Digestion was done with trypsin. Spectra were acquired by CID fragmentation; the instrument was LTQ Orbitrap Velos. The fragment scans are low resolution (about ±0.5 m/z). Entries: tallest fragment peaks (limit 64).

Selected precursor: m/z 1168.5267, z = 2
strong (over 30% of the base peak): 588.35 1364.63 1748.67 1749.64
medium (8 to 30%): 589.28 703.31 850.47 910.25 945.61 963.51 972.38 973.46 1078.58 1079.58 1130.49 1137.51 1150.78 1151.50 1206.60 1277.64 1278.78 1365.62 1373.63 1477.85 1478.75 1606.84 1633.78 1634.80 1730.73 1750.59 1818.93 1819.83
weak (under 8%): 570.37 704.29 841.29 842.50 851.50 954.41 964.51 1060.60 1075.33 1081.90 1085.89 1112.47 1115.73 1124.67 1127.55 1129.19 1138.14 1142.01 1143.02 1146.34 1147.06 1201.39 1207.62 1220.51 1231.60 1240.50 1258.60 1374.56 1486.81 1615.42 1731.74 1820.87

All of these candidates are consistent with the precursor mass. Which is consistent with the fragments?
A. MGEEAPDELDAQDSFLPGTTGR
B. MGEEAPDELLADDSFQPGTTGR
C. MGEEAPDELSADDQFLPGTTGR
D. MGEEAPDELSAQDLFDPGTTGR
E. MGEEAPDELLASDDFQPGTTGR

Pick D, MGEEAPDELSAQDLFDPGTTGR.

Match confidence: very likely
Labelled peaks: 570.37 [y6-H2O], 588.35 [y6], 589.28 [y6 M+1], 703.31 [y7], 704.29 [y7 M+1], 841.29 [b8-H2O], 850.47 [y8], 851.50 [y8 M+1], 910.25 [y17++], 945.61 [y18++], 954.41 [b9-H2O], 963.51 [y9], 964.51 [y9 M+1], 972.38 [b9], 1060.60 [y10-H2O], 1078.58 [y10], 1112.47 [b11-H2O], 1130.49 [b11], 1206.60 [y11], 1207.62 [y11 M+1], 1240.50 [b12-H2O], 1258.60 [b12], 1277.64 [y12], 1278.78 [y12 M+1], 1364.63 [y13], 1365.62 [y13 M+1], 1373.63 [b13], 1374.56 [b13 M+1], 1477.85 [y14], 1478.75 [y14 M+1], 1486.81 [b14], 1606.84 [y15], 1633.78 [b15], 1634.80 [b15 M+1], 1730.73 [b16-H2O], 1748.67 [b16], 1749.64 [b16 M+1], 1818.93 [y17], 1819.83 [y17 M+1]